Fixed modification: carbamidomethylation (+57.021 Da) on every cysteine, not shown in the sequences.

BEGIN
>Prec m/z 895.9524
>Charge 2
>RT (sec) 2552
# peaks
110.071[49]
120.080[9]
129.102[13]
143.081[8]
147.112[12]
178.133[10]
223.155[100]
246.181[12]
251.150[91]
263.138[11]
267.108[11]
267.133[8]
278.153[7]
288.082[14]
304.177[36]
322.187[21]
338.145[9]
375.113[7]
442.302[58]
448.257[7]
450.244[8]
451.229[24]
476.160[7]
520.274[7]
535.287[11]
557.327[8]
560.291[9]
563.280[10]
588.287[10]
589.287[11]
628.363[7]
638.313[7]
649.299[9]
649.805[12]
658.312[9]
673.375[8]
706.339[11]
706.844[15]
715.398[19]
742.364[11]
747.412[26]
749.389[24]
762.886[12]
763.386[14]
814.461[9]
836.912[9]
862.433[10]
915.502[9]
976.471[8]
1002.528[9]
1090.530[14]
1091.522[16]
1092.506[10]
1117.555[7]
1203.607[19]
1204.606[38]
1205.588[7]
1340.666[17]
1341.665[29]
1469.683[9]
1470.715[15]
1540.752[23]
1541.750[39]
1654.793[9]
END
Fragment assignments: y2 +FT at 267.133, y6 at 747.412, y7 +D at 862.433, y9 +NN at 1090.530, y10 +L at 1203.607, y11 +H at 1340.666, y13 +AQ(deam) at 1540.752, b2 +HL at 251.150, b3 +A at 322.187, b4 +Q(deam) at 451.229, b5 +H at 588.287, b12^2 at 706.339, b13^2 +L at 762.886, b3-H2O at 304.177, b11-NH3^2 at 649.299, b14-NH3 at 1654.793, a2 at 223.155, a5 at 560.291, Q(deam)H internal at 267.108, AQ(deam)H internal at 338.145, imm H at 110.071, imm F at 120.080, b11-NH3^2+i at 649.805, b12^2+i at 706.844, b13^2+i at 763.386, y13+i at 1541.750
Assignment: HLAQ(deam)HLNNDRNPLFT
Match confidence: 0.99
Other contenders: nothing close
Modified residues: deamidation on Q4
Precursor mass error: +2.4 ppm
Intensity explained: 56%
Backbone bonds with an ion: 9 of 14
Species: Homo sapiens
Measured neutral mass: 1789.890 Da

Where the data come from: Sample: Homo sapiens. Recorded for this sample: clinical group: histologically normal; time: adult; material: prostate; extract: basic reversed-phase peptide fractionation; method: basic reversed-phase fractionation, LTQ Orbitrap Elite; fraction: 15. The fragments were produced by HCD.